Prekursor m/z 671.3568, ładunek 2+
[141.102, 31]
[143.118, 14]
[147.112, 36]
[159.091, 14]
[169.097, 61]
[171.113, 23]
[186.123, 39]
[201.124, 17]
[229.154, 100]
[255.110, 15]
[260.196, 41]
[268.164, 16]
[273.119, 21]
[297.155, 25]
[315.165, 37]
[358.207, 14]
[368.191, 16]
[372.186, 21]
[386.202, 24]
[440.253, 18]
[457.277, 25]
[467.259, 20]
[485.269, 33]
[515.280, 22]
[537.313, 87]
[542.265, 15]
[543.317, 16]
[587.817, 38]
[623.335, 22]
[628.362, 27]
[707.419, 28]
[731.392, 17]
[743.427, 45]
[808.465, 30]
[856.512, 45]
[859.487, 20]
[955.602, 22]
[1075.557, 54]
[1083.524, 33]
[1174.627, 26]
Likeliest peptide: GTFDLTGIPPAPR
ID confidence: 0.65
Assignments: y5 537.313, y8 808.465, y7 707.419, y4 440.253

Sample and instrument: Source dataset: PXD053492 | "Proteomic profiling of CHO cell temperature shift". Sample origin: Cricetulus griseus. Experimental condition: strain: CHO-K1 (monoclonal antibody producing); material: cells; medium: SFM-II; treatment: temperature shift to 31 °C. Proteolytic enzyme: trypsin. The instrument in this experiment was Orbitrap Eclipse; ions were fragmented by HCD.